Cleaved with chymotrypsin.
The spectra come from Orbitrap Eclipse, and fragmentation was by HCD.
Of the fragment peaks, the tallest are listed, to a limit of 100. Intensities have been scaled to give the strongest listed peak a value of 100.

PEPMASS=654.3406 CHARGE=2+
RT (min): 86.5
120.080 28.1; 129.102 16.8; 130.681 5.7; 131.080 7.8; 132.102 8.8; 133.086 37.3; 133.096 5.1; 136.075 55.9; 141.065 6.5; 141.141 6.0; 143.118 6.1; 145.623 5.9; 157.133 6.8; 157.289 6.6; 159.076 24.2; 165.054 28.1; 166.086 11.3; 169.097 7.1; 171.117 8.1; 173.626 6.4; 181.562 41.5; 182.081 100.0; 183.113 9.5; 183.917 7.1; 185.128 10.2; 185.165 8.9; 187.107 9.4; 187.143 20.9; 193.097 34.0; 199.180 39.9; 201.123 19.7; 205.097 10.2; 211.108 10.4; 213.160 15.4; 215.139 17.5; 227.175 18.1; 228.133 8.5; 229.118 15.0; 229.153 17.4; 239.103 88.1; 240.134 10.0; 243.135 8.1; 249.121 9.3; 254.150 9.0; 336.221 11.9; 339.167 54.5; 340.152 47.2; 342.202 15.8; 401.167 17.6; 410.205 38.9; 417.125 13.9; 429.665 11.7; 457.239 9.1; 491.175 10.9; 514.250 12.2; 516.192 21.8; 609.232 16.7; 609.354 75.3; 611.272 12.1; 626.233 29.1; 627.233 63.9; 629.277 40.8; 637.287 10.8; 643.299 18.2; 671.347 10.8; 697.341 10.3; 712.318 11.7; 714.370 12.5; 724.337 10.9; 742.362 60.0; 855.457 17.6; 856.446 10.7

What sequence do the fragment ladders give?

Since the precursor at m/z 654.3406 has charge 2+, its neutral mass is 1306.667 Da.

y ladder as read from the C-terminus, with water plus a proton (19.018) as the base:
y1 182.081: +163.063 = Y
y2 239.103: +57.022 = G
y3 340.152: +101.049 = T
Gap between the last y ion and the whole peptide (MH+): 967.52 = a gap (residues unknown)

b series from the N-terminal end, starting value H+ (1.007):
b2 227.175: +226.168 = possibly L/I + L/I
b3 342.202: +115.027 = D
b5 514.250: +172.048 = a gap (could be D + G, in either order)
b6 643.299: +129.049 = E
b7 742.362: +99.063 = V

Across the two ladders, b 742.362 to the complement of y 340.152: 226.17 = possibly L/I + L/I

From these steps alone: [226.168]D[172.048]EV[226.17]TGY.

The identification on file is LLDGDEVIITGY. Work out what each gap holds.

226.168 Da is LL, whose residues add up to 226.168.
172.048 Da is GD, whose residues add up to 172.048.
226.17 Da is II, whose residues add up to 226.168.
Whole peptide: calculated 1306.666 Da, measured 1306.667.

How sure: 0.99
Fragment matches: 136.08 imm(Y), 182.08 y1, 199.18 a2, 227.18 b2, 239.10 y2, 340.15 y3, 342.20 b3, 401.17 internal LDGD, 417.13 internal DGDE, 514.25 b5, 643.30 b6, 714.37 a7, 742.36 b7